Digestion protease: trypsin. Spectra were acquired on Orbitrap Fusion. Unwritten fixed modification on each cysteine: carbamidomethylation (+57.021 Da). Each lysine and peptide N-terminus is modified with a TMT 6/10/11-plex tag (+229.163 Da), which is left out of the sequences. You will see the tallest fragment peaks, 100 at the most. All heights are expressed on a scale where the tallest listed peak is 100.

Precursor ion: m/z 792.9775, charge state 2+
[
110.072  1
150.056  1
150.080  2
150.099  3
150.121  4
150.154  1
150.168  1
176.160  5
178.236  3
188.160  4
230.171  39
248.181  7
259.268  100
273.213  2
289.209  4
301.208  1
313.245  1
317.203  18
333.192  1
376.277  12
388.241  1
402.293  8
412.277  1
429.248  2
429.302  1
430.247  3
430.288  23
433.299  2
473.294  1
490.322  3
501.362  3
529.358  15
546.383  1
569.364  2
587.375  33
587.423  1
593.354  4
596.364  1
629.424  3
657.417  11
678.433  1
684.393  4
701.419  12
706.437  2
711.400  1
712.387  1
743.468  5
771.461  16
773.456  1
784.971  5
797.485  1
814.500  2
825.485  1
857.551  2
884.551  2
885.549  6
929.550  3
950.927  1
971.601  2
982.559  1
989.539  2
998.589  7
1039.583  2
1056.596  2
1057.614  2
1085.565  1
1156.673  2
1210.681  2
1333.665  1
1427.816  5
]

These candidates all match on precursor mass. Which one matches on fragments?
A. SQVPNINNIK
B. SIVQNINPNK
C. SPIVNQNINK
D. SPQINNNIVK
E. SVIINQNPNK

B (SIVQNINPNK). The counts of b and y ions that match are 3 for A, 13 for B, 4 for C, 2 for D and 9 for E.

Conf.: 99%
Ion assignments: whole tag at 230.171; a1+ at 289.209; b1+ at 317.203; y1+ at 376.277; a2+ at 402.293; b2-H2O+ at 412.277; b2+ at 430.288; y2-NH3+ at 473.294; y2+ at 490.322; a3+ at 501.362; b3+ at 529.358; y3-H2O+ at 569.364; y3+ at 587.375; a4+ at 629.424; b4+ at 657.417; y4-NH3+ at 684.393; y4+ at 701.419; a5+ at 743.468; b5+ at 771.461; y5+ at 814.500; b6+ at 884.551; b7+ at 998.589; y7-NH3+ at 1039.583; y7+ at 1056.596